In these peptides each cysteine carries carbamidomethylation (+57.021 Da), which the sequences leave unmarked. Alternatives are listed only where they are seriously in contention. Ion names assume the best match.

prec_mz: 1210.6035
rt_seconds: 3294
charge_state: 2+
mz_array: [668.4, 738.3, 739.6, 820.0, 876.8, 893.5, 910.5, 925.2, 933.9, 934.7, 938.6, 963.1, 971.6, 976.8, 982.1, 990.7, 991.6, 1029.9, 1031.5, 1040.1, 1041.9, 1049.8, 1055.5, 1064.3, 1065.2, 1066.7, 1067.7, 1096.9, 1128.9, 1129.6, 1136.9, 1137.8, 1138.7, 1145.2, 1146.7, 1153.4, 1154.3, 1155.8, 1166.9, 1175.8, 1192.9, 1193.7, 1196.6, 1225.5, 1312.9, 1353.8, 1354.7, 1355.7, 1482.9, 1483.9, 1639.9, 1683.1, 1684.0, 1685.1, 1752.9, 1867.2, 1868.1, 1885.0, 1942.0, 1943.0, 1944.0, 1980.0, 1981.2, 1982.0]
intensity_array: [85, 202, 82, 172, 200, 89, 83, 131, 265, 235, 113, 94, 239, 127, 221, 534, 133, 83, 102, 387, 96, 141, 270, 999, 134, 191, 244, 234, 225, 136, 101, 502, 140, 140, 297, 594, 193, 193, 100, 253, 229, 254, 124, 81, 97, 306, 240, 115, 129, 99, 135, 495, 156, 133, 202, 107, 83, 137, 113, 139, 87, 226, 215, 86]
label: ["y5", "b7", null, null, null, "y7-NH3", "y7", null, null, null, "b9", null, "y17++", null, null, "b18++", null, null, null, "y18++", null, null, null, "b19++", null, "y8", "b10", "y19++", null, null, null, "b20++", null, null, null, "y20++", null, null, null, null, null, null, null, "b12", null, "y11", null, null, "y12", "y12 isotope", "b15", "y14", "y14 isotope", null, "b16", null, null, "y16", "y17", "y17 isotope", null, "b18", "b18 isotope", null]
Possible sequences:
1. N(+0.98)IIHGSDSLESAEREINIFFK | 95%
Modifications: deamidation on N1; Calculated monoisotopic mass: 2419.2020 Da; Explained intensity: 54%; Source protein: Nucleoside diphosphate kinase (ndk, P31103); Species: Bacillus subtilis; Observed mass: 2419.192 Da; Order not shown by the fragments: S6-D7, S8-L9, S11-A12, N17-I18

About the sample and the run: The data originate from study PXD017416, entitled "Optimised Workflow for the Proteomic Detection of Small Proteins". Sample source (organism): Bacillus subtilis subsp. subtilis str. 168. Conditions of this sample: strain: 168 trp+; material: cells (intracellular proteins); extract: Lys-C digest; method: LTQ Orbitrap Elite, CID. These are CID spectra. Fragment masses are of low resolution, good to about 0.5 m/z.